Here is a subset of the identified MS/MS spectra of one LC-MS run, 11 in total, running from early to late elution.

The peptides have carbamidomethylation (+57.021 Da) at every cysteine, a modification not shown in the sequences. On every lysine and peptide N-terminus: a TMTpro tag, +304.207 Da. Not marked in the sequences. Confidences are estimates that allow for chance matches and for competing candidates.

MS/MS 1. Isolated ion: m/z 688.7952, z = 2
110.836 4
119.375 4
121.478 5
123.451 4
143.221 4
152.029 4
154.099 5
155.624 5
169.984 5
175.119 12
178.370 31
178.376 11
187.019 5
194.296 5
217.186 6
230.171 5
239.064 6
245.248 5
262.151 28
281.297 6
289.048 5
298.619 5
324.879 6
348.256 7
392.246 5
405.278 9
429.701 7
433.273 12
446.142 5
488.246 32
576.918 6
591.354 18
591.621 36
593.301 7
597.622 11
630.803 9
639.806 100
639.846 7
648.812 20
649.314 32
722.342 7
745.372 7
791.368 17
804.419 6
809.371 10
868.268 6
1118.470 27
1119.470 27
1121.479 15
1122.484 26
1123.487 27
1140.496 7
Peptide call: QCES[Phospho]PESR (very strong, 99%)
Species: Mus musculus
Interpreted peaks:
110.836 4 ?
119.375 4 ?
121.478 5 ?
123.451 4 ?
143.221 4 ?
152.029 4 ?
154.099 5 ?
155.624 5 ?
169.984 5 ?
175.119 12 y1
178.370 31 ?
178.376 11 ?
187.019 5 ?
194.296 5 ?
217.186 6 ?
230.171 5 ?
239.064 6 ?
245.248 5 ?
262.151 28 y2
281.297 6 ?
289.048 5 ?
298.619 5 ?
324.879 6 ?
348.256 7 ?
392.246 5 ?
405.278 9 a1
429.701 7 ?
433.273 12 b1
446.142 5 ?
488.246 32 y4
576.918 6 ?
591.354 18 ?
591.621 36 ?
593.301 7 b2
597.622 11 ?
630.803 9 ?
639.806 100 prec-H3PO4^2
639.846 7 ?
648.812 20 ?
649.314 32 ?
722.342 7 b3
745.372 7 ?
791.368 17 b4-H3PO4
804.419 6 ?
809.371 10 ?
868.268 6 ?
1118.470 27 ?
1119.470 27 ?
1121.479 15 ?
1122.484 26 ?
1123.487 27 ?
1140.496 7 ?

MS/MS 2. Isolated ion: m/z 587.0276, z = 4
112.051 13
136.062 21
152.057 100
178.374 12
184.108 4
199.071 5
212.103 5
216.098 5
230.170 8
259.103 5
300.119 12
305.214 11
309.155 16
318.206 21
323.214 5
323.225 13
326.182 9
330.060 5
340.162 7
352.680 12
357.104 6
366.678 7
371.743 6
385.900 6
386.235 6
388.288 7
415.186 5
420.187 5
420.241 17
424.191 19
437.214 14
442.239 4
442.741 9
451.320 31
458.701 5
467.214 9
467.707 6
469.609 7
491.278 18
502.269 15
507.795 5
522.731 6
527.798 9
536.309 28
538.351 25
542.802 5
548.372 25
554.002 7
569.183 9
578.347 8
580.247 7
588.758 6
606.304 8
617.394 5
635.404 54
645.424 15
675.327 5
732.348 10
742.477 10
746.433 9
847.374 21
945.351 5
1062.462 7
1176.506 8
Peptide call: DADS[Phospho]GDSQNPPNQPSK (very strong, 99%)
Interpreted peaks:
112.051 13 ?
136.062 21 ?
152.057 100 ?
178.374 12 ?
184.108 4 ?
199.071 5 ?
212.103 5 ?
216.098 5 ?
230.170 8 ?
259.103 5 ?
300.119 12 ?
305.214 11 whole tag
309.155 16 internal NPP
318.206 21 y3^2
323.214 5 ?
323.225 13 ?
326.182 9 ?
330.060 5 ?
340.162 7 internal QNP
352.680 12 ?
357.104 6 ?
366.678 7 ?
371.743 6 ?
385.900 6 ?
386.235 6 ?
388.288 7 ?
415.186 5 ?
420.187 5 ?
420.241 17 b1
424.191 19 ?
437.214 14 internal QNPP
442.239 4 ?
442.741 9 ?
451.320 31 y1
458.701 5 ?
467.214 9 ?
467.707 6 ?
469.609 7 ?
491.278 18 b2
502.269 15 ?
507.795 5 ?
522.731 6 ?
527.798 9 y7-NH3^2
536.309 28 y7^2
538.351 25 y2
542.802 5 ?
548.372 25 ?
554.002 7 ?
569.183 9 ?
578.347 8 ?
580.247 7 ?
588.758 6 ?
606.304 8 b3
617.394 5 y3-H2O
635.404 54 y3
645.424 15 ?
675.327 5 b4-H3PO4
732.348 10 b5-H3PO4
742.477 10 ?
746.433 9 y4-NH3
847.374 21 b6-H3PO4
945.351 5 b6
1062.462 7 b8-H3PO4
1176.506 8 b9-H3PO4

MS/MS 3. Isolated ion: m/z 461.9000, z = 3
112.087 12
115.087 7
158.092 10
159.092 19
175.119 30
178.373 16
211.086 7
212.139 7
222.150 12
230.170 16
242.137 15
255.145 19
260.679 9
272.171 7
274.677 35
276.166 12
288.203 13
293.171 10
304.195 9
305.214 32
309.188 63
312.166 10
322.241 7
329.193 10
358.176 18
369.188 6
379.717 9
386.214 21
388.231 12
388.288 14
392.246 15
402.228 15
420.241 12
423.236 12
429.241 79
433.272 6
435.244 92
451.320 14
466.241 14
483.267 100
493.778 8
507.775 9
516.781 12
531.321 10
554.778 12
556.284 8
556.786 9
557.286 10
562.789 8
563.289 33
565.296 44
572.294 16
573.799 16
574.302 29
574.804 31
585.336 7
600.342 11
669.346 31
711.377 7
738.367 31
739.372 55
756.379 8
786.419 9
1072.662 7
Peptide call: SRS[Phospho]WPGGPR (very strong, 99%)
Species: Mus musculus
Interpreted peaks:
112.087 12 R-NH3 immonium
115.087 7 ?
158.092 10 y1-NH3
159.092 19 W immonium
175.119 30 y1
178.373 16 ?
211.086 7 ?
212.139 7 ?
222.150 12 ?
230.170 16 ?
242.137 15 y5^2
255.145 19 y2-NH3
260.679 9 ?
272.171 7 y2
274.677 35 b2^2
276.166 12 ?
288.203 13 ?
293.171 10 ?
304.195 9 ?
305.214 32 whole tag
309.188 63 b3-H3PO4^2
312.166 10 y3-NH3
322.241 7 ?
329.193 10 y3
358.176 18 b3^2
369.188 6 y4-NH3
379.717 9 ?
386.214 21 y4
388.231 12 ?
388.288 14 ?
392.246 15 b1
402.228 15 b4-H3PO4^2
420.241 12 ?
423.236 12 ?
429.241 79 prec-H3PO4^3
433.272 6 ?
435.244 92 ?
451.320 14 ?
466.241 14 y5-NH3
483.267 100 y5
493.778 8 ?
507.775 9 b7-H3PO4^2
516.781 12 ?
531.321 10 b2-NH3
554.778 12 ?
556.284 8 ?
556.786 9 ?
557.286 10 ?
562.789 8 ?
563.289 33 ?
565.296 44 ?
572.294 16 ?
573.799 16 ?
574.302 29 ?
574.804 31 ?
585.336 7 ?
600.342 11 ?
669.346 31 y6
711.377 7 ?
738.367 31 y7-H3PO4
739.372 55 ?
756.379 8 ?
786.419 9 ?
1072.662 7 ?

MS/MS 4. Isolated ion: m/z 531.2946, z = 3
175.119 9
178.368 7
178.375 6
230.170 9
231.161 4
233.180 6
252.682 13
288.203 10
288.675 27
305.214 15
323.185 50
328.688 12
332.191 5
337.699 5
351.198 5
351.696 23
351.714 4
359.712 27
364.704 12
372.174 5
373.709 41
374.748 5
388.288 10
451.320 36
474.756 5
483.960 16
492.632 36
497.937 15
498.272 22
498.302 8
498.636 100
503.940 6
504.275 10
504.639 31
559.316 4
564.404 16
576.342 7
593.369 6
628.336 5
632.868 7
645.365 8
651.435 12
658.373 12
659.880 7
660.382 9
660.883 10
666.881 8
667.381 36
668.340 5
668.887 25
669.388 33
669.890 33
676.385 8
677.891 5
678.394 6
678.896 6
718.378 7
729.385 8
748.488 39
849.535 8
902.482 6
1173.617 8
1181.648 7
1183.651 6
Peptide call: RDS[Phospho]TPSLK (very strong, 98%)
Species: Mus musculus
Interpreted peaks:
175.119 9 ?
178.368 7 ?
178.375 6 ?
230.170 9 ?
231.161 4 b1^2
233.180 6 ?
252.682 13 ?
288.203 10 ?
288.675 27 b2^2
305.214 15 whole tag
323.185 50 b3-H3PO4^2
328.688 12 ?
332.191 5 ?
337.699 5 ?
351.198 5 ?
351.696 23 ?
351.714 4 ?
359.712 27 ?
364.704 12 ?
372.174 5 b3^2
373.709 41 b4-H3PO4^2
374.748 5 y4^2
388.288 10 ?
451.320 36 y1
474.756 5 ?
483.960 16 ?
492.632 36 ?
497.937 15 ?
498.272 22 ?
498.302 8 ?
498.636 100 prec-H3PO4^3
503.940 6 ?
504.275 10 ?
504.639 31 ?
559.316 4 b2-NH3
564.404 16 y2
576.342 7 b2
593.369 6 ?
628.336 5 ?
632.868 7 ?
645.365 8 b3-H3PO4
651.435 12 y3
658.373 12 ?
659.880 7 ?
660.382 9 ?
660.883 10 ?
666.881 8 ?
667.381 36 ?
668.340 5 ?
668.887 25 ?
669.388 33 ?
669.890 33 ?
676.385 8 ?
677.891 5 ?
678.394 6 ?
678.896 6 ?
718.378 7 ?
729.385 8 ?
748.488 39 y4
849.535 8 y5
902.482 6 ?
1173.617 8 ?
1181.648 7 ?
1183.651 6 ?

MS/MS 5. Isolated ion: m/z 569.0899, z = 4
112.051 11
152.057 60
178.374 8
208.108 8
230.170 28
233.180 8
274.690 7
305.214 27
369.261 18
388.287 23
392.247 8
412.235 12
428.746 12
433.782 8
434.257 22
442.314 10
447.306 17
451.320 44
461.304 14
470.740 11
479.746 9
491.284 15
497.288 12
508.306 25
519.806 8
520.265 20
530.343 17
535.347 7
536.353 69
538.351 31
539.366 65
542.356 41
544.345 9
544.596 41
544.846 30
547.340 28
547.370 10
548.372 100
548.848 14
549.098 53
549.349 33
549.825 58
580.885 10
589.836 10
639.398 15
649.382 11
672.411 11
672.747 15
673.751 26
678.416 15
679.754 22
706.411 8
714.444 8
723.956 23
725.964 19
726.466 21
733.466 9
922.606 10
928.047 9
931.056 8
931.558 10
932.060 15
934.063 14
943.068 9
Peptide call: KYDT[Phospho]PKPK (very strong, 98%)
Species: Mus musculus
Interpreted peaks:
112.051 11 ?
152.057 60 ?
178.374 8 ?
208.108 8 ?
230.170 28 ?
233.180 8 ?
274.690 7 y2^2
305.214 27 whole tag
369.261 18 b1^2
388.287 23 ?
392.247 8 ?
412.235 12 ?
428.746 12 ?
433.782 8 ?
434.257 22 ?
442.314 10 ?
447.306 17 ?
451.320 44 y1
461.304 14 ?
470.740 11 ?
479.746 9 ?
491.284 15 ?
497.288 12 ?
508.306 25 b3^2
519.806 8 ?
520.265 20 ?
530.343 17 ?
535.347 7 ?
536.353 69 ?
538.351 31 ?
539.366 65 y4^2
542.356 41 ?
544.345 9 ?
544.596 41 prec-H3PO4^4
544.846 30 prec-H3PO4^4+i
547.340 28 ?
547.370 10 ?
548.372 100 y2
548.848 14 ?
549.098 53 ?
549.349 33 ?
549.825 58 b4-H3PO4^2
580.885 10 y5-H3PO4^2
589.836 10 ?
639.398 15 ?
649.382 11 ?
672.411 11 ?
672.747 15 ?
673.751 26 ?
678.416 15 ?
679.754 22 ?
706.411 8 ?
714.444 8 ?
723.956 23 ?
725.964 19 ?
726.466 21 ?
733.466 9 ?
922.606 10 ?
928.047 9 ?
931.056 8 ?
931.558 10 ?
932.060 15 ?
934.063 14 ?
943.068 9 ?

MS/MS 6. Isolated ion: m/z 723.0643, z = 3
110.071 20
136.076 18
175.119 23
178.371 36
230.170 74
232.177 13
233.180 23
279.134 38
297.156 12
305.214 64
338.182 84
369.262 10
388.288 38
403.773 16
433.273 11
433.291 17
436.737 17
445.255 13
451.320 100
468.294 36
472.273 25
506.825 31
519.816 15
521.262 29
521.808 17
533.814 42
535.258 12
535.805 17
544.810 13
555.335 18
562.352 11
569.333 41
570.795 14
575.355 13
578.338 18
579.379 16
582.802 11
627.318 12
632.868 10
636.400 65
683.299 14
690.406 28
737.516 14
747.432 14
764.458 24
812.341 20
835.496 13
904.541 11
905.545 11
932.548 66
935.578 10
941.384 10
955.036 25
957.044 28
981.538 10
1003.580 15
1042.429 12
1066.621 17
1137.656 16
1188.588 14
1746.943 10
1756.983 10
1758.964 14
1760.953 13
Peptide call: KS[Phospho]EMAPAQGQK (very strong, 99%)
Species: Mus musculus
Interpreted peaks:
110.071 20 ?
136.076 18 ?
175.119 23 ?
178.371 36 ?
230.170 74 ?
232.177 13 ?
233.180 23 ?
279.134 38 ?
297.156 12 internal PAQ
305.214 64 whole tag
338.182 84 ?
369.262 10 b1^2
388.288 38 ?
403.773 16 b2-H3PO4^2
433.273 11 ?
433.291 17 ?
436.737 17 ?
445.255 13 ?
451.320 100 y1
468.294 36 b3-H3PO4^2
472.273 25 ?
506.825 31 ?
519.816 15 ?
521.262 29 ?
521.808 17 ?
533.814 42 b4-H3PO4^2
535.258 12 ?
535.805 17 ?
544.810 13 ?
555.335 18 ?
562.352 11 y2-NH3
569.333 41 b5-H3PO4^2
570.795 14 ?
575.355 13 ?
578.338 18 ?
579.379 16 y2
582.802 11 b4^2
627.318 12 ?
632.868 10 ?
636.400 65 y3
683.299 14 ?
690.406 28 prec-H3PO4^3
737.516 14 b1
747.432 14 y4-NH3
764.458 24 y4
812.341 20 ?
835.496 13 y5
904.541 11 ?
905.545 11 ?
932.548 66 y6
935.578 10 b3-H3PO4
941.384 10 ?
955.036 25 ?
957.044 28 ?
981.538 10 ?
1003.580 15 y7
1042.429 12 ?
1066.621 17 b4-H3PO4
1137.656 16 b5-H3PO4
1188.588 14 ?
1746.943 10 ?
1756.983 10 ?
1758.964 14 ?
1760.953 13 ?

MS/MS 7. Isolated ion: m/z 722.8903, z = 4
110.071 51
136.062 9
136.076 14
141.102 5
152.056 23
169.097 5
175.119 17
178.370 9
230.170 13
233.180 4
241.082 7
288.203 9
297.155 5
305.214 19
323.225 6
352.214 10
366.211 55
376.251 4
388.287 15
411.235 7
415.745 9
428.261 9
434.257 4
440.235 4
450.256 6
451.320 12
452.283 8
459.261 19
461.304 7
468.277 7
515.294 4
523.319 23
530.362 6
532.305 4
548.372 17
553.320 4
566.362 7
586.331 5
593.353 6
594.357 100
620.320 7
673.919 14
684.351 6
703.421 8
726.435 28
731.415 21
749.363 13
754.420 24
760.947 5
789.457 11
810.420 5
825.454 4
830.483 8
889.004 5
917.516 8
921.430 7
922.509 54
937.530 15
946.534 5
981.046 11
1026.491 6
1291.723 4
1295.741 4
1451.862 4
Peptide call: FAAHVSPAQGS[Phospho]PKPAPAASPGVR (very strong, 99%)
Species: Mus musculus
Interpreted peaks:
110.071 51 H immonium
136.062 9 ?
136.076 14 ?
141.102 5 internal PA-CO
152.056 23 ?
169.097 5 internal PA
175.119 17 y1
178.370 9 ?
230.170 13 ?
233.180 4 ?
241.082 7 ?
288.203 9 ?
297.155 5 internal PAQ
305.214 19 whole tag
323.225 6 ?
352.214 10 ?
366.211 55 b4^2
376.251 4 ?
388.287 15 ?
411.235 7 y4-NH3
415.745 9 b5^2
428.261 9 y4
434.257 4 ?
440.235 4 ?
450.256 6 b6-H2O^2
451.320 12 ?
452.283 8 b1
459.261 19 b6^2
461.304 7 ?
468.277 7 ?
515.294 4 y5
523.319 23 b2
530.362 6 internal PK
532.305 4 ?
548.372 17 ?
553.320 4 ?
566.362 7 a3
586.331 5 y6
593.353 6 ?
594.357 100 b3
620.320 7 ?
673.919 14 ?
684.351 6 ?
703.421 8 a4
726.435 28 y12^2
731.415 21 b4
749.363 13 ?
754.420 24 y8
760.947 5 y13-H3PO4^2
789.457 11 y14-H3PO4^2
810.420 5 ?
825.454 4 y9
830.483 8 b5
889.004 5 y16-H3PO4^2
917.516 8 b6
921.430 7 ?
922.509 54 y10
937.530 15 y17-H3PO4^2
946.534 5 ?
981.046 11 y18-H3PO4^2
1026.491 6 ?
1291.723 4 ?
1295.741 4 ?
1451.862 4 y12

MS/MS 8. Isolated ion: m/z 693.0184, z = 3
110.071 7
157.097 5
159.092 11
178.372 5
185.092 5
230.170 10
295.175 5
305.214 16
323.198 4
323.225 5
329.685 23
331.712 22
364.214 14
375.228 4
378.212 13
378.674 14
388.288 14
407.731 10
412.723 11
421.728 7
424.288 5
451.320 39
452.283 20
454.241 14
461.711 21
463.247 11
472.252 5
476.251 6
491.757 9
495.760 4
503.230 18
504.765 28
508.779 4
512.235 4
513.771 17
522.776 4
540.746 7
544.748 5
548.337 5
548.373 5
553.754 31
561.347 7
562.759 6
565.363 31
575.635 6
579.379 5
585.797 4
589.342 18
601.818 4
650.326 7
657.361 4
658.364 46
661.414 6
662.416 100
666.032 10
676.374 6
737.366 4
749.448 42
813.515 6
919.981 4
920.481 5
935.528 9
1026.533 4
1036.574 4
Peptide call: FHS[Phospho]PSTTWSPNK (very strong, 99%)
Species: Mus musculus
Interpreted peaks:
110.071 7 H immonium
157.097 5 internal PS-CO
159.092 11 W immonium
178.372 5 ?
185.092 5 internal PS
230.170 10 ?
295.175 5 b2^2
305.214 16 whole tag
323.198 4 y3-NH3^2
323.225 5 ?
329.685 23 b3-H3PO4^2
331.712 22 y3^2
364.214 14 ?
375.228 4 y4^2
378.212 13 b4-H3PO4^2
378.674 14 b3^2
388.288 14 ?
407.731 10 ?
412.723 11 ?
421.728 7 b5-H3PO4^2
424.288 5 a1
451.320 39 y1
452.283 20 b1
454.241 14 ?
461.711 21 b5-H2O^2
463.247 11 ?
472.252 5 b6-H3PO4^2
476.251 6 ?
491.757 9 ?
495.760 4 ?
503.230 18 ?
504.765 28 ?
508.779 4 ?
512.235 4 b6-H2O^2
513.771 17 ?
522.776 4 b7-H3PO4^2
540.746 7 ?
544.748 5 ?
548.337 5 y2-NH3
548.373 5 ?
553.754 31 ?
561.347 7 a2
562.759 6 b7-H2O^2
565.363 31 y2
575.635 6 ?
579.379 5 ?
585.797 4 ?
589.342 18 b2
601.818 4 ?
650.326 7 ?
657.361 4 ?
658.364 46 b3-H3PO4
661.414 6 ?
662.416 100 y3
666.032 10 ?
676.374 6 ?
737.366 4 ?
749.448 42 y4
813.515 6 ?
919.981 4 ?
920.481 5 ?
935.528 9 y5
1026.533 4 ?
1036.574 4 y6

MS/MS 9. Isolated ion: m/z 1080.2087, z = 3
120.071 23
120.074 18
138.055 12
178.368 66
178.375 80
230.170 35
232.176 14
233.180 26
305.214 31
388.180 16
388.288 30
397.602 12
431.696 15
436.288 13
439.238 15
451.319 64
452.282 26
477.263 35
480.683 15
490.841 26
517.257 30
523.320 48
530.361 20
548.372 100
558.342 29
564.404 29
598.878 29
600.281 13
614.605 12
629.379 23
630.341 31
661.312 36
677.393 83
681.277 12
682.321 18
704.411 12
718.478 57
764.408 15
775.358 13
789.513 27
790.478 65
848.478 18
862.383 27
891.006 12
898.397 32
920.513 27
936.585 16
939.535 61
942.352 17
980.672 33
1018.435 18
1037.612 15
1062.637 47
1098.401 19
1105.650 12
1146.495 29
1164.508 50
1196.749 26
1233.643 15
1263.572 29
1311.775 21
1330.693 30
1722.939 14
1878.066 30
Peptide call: GDS[Phospho]DNSSSQVPPMLQDTDKPK (very strong, 99%)
Species: Mus musculus
Interpreted peaks:
120.071 23 ?
120.074 18 ?
138.055 12 ?
178.368 66 ?
178.375 80 ?
230.170 35 ?
232.176 14 ?
233.180 26 ?
305.214 31 whole tag
388.180 16 ?
388.288 30 ?
397.602 12 ?
431.696 15 ?
436.288 13 ?
439.238 15 internal PPML
451.319 64 y1
452.282 26 ?
477.263 35 b2
480.683 15 ?
490.841 26 y3^2
517.257 30 ?
523.320 48 ?
530.361 20 y2-H2O
548.372 100 y2
558.342 29 ?
564.404 29 ?
598.878 29 y5^2
600.281 13 ?
614.605 12 ?
629.379 23 ?
630.341 31 ?
661.312 36 b4-H3PO4
677.393 83 ?
681.277 12 ?
682.321 18 internal PPMLQD
704.411 12 ?
718.478 57 ?
764.408 15 internal DTDK
775.358 13 b5-H3PO4
789.513 27 ?
790.478 65 ?
848.478 18 ?
862.383 27 b6-H3PO4
891.006 12 y10^2
898.397 32 ?
920.513 27 ?
936.585 16 ?
939.535 61 y11^2
942.352 17 b6-H2O
980.672 33 y3
1018.435 18 ?
1037.612 15 ?
1062.637 47 ?
1098.401 19 ?
1105.650 12 ?
1146.495 29 ?
1164.508 50 b9-H3PO4
1196.749 26 y5
1233.643 15 ?
1263.572 29 b10-H3PO4
1311.775 21 y6
1330.693 30 ?
1722.939 14 ?
1878.066 30 y11

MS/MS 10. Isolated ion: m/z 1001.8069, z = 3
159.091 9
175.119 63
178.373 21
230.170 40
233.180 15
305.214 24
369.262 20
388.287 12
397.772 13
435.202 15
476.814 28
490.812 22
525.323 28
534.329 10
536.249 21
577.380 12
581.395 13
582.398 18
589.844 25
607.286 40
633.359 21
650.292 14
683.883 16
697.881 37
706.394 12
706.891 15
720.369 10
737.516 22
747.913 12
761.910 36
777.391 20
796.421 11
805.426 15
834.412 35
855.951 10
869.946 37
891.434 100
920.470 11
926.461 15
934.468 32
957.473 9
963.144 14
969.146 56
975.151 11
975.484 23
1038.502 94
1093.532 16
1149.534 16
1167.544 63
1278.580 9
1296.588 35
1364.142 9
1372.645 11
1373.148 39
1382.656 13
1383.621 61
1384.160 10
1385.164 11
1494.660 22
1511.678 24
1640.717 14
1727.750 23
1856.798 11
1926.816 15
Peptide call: KGWS[Phospho]ESEQSEEFGGGIATMER (very strong, 99%)
Species: Mus musculus
Interpreted peaks:
159.091 9 W immonium
175.119 63 y1
178.373 21 ?
230.170 40 ?
233.180 15 ?
305.214 24 whole tag
369.262 20 b1^2
388.287 12 ?
397.772 13 b2^2
435.202 15 y3
476.814 28 ?
490.812 22 b3^2
525.323 28 b4-H3PO4^2
534.329 10 ?
536.249 21 y4
577.380 12 ?
581.395 13 ?
582.398 18 ?
589.844 25 b5-H3PO4^2
607.286 40 y5
633.359 21 b6-H3PO4^2
650.292 14 ?
683.883 16 ?
697.881 37 b7-H3PO4^2
706.394 12 ?
706.891 15 ?
720.369 10 y6
737.516 22 b1
747.913 12 ?
761.910 36 b8-H3PO4^2
777.391 20 y7
796.421 11 ?
805.426 15 b9-H3PO4^2
834.412 35 y8
855.951 10 ?
869.946 37 b10-H3PO4^2
891.434 100 y9
920.470 11 ?
926.461 15 ?
934.468 32 b11-H3PO4^2
957.473 9 ?
963.144 14 ?
969.146 56 prec-H3PO4^3
975.151 11 ?
975.484 23 ?
1038.502 94 y10
1093.532 16 b15-H3PO4^2
1149.534 16 y11-H2O
1167.544 63 y11
1278.580 9 y12-H2O
1296.588 35 y12
1364.142 9 ?
1372.645 11 ?
1373.148 39 ?
1382.656 13 ?
1383.621 61 y13
1384.160 10 ?
1385.164 11 ?
1494.660 22 y14-NH3
1511.678 24 y14
1640.717 14 y15
1727.750 23 y16
1856.798 11 y17
1926.816 15 ?

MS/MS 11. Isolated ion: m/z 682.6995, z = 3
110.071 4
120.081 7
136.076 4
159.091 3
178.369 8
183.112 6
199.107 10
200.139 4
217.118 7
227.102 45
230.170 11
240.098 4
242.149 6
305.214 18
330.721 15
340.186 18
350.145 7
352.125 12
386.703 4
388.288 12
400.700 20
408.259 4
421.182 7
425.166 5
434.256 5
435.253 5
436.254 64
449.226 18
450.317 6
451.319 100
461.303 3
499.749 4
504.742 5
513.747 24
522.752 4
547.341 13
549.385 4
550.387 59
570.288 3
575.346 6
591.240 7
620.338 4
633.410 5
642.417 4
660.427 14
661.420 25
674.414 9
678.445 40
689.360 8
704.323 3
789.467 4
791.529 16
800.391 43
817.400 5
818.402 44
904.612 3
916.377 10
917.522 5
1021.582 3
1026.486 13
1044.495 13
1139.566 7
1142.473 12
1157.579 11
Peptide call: MPSS[Phospho]EPELIQVK (very strong, 98%)
Species: Mus musculus
Interpreted peaks:
110.071 4 ?
120.081 7 ?
136.076 4 ?
159.091 3 ?
178.369 8 ?
183.112 6 ?
199.107 10 internal EP-CO
200.139 4 ?
217.118 7 ?
227.102 45 internal EP
230.170 11 ?
240.098 4 ?
242.149 6 internal IQ
305.214 18 whole tag
330.721 15 ?
340.186 18 internal PEL
350.145 7 ?
352.125 12 ?
386.703 4 ?
388.288 12 ?
400.700 20 ?
408.259 4 a1
421.182 7 ?
425.166 5 ?
434.256 5 ?
435.253 5 ?
436.254 64 b1
449.226 18 ?
450.317 6 ?
451.319 100 y1
461.303 3 ?
499.749 4 ?
504.742 5 ?
513.747 24 ?
522.752 4 ?
547.341 13 ?
549.385 4 ?
550.387 59 y2
570.288 3 ?
575.346 6 ?
591.240 7 ?
620.338 4 b3
633.410 5 ?
642.417 4 ?
660.427 14 ?
661.420 25 y3-NH3
674.414 9 ?
678.445 40 y3
689.360 8 b4-H3PO4
704.323 3 ?
789.467 4 ?
791.529 16 y4
800.391 43 ?
817.400 5 ?
818.402 44 b5-H3PO4
904.612 3 y5
916.377 10 b5
917.522 5 ?
1021.582 3 ?
1026.486 13 ?
1044.495 13 b7-H3PO4
1139.566 7 ?
1142.473 12 b7
1157.579 11 b8-H3PO4

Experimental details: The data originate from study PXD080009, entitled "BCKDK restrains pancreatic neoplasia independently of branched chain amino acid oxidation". Sampled organism(s): Mus musculus. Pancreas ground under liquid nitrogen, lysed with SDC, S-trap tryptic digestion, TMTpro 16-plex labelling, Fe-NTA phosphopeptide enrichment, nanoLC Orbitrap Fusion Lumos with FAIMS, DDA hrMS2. Experimental condition: material: pancreas tissue; extract: phosphopeptide enrichment (Fe-NTA). The digesting enzyme was trypsin. Instrument: Orbitrap Fusion Lumos, HCD.